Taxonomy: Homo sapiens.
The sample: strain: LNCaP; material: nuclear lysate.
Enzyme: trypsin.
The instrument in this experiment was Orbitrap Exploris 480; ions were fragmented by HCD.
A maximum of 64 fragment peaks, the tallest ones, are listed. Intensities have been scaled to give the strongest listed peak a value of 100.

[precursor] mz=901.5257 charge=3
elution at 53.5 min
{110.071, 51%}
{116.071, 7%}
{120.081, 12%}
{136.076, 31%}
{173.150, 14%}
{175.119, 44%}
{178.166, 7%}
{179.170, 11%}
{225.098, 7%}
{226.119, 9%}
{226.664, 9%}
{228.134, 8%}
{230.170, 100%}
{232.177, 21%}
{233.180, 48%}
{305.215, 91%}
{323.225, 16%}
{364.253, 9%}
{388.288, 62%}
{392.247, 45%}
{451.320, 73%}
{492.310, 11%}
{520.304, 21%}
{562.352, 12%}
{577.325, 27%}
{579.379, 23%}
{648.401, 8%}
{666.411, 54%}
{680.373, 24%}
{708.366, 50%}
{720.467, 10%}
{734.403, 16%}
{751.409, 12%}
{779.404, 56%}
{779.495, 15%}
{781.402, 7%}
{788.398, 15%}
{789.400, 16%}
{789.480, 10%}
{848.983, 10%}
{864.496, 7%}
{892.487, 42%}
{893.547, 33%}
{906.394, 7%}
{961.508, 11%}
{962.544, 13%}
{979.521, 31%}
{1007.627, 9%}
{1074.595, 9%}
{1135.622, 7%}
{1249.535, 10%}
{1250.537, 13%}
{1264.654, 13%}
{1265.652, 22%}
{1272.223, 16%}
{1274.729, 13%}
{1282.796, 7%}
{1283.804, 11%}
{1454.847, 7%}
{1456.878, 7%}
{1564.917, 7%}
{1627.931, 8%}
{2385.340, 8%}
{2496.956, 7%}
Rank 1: [TMTpro]-SQGMALSLGDK[TMTpro]INLSQK[TMTpro]
Conf.: confident
Alternatives: none found
Modifications: a TMTpro tag on the N-terminus, a TMTpro tag on K11 and a TMTpro tag on K17; Formula: C99[13C]21H207N25[15N]6O35S; Theoretical neutral mass: 2701.5618 Da; Error: -2.4 ppm; Intensity explained: 49%; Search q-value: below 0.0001; Neutral mass: 2701.555 Da
Peak labels: 451.32 y1, 579.38 y2, 666.41 y3, 779.50 y4, 392.25 b1, 520.30 b2, 577.33 b3, 708.37 b4, 779.40 b5, 892.49 b6, 979.52 b7, 1264.65 b10, 848.98 b11++, 962.54 b13++, 562.35 y2-NH3, 648.40 y3-H2O, 961.51 b7-H2O, 1074.60 b8-H2O, 364.25 a1, 492.31 a2, 680.37 a4, 751.41 a5, 864.50 a6, 228.13 internal IN, 305.22 tag ion